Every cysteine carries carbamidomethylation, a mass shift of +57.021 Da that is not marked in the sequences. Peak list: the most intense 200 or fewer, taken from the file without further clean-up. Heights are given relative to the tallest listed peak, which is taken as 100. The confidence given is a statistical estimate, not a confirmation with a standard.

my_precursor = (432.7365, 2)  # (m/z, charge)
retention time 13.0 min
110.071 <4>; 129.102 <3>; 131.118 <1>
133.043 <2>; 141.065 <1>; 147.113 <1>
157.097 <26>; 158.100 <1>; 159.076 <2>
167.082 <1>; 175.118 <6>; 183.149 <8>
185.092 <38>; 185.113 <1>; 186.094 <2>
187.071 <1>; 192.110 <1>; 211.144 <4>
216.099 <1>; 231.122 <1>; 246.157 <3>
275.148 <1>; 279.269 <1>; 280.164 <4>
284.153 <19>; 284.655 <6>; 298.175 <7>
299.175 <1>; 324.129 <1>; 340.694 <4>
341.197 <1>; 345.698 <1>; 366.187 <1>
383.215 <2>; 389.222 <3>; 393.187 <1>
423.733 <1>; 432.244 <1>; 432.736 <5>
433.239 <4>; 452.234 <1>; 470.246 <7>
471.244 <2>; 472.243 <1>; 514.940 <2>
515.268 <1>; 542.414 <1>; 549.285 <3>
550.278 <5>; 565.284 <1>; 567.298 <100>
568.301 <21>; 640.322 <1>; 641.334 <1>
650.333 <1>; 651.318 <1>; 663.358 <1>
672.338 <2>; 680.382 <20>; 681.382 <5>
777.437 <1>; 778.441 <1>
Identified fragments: imm H (110.071), a2 (157.097), a2+i (158.100), b2-H2O (167.082), y1 (175.118), int(PL-CO) (183.149), b2 (185.092), b2+i (186.094), int(PL) (211.144), y2 (246.157), y5-H2O²⁺ (275.148), b3-H2O (280.164), y5²⁺ (284.153), y5²⁺+i (284.655), b3 (298.175), y6²⁺ (340.694), y6²⁺+i (341.197), y3-NH3 (366.187), y3 (383.215), y7²⁺ (389.222), int(PSHA) (393.187), parent-H2O²⁺ (423.733), parent²⁺ (432.736), parent²⁺+i (433.239), y4-H2O (452.234), y4 (470.246), y5-H2O (549.285), y5-NH3 (550.278), y5 (567.298), y5+i (568.301), y6-NH3 (663.358), b7-H2O (672.338), y6 (680.382), y6+i (681.382), y7 (777.437), y7+i (778.441)
Top hit: SPLPSHAR
Posterior probability: 99%
Modifications: none
Monoisotopic mass: 863.4613 Da
Error: -3.4 ppm
Intensity explained: 92%
Bonds covered: 7 of 7
Order taken from the database: none

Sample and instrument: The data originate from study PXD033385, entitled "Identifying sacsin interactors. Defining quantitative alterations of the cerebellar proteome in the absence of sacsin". Organisms in this study: Homo sapiens and Mus musculus. Conditions of this sample: strain: C57BL/6; material: cerebellum; genotype: wild type; extract: whole tissue lysate (8 M urea); method: Orbitrap Exploris 480. Protease for the digest: trypsin. Ion dissociation was performed by HCD.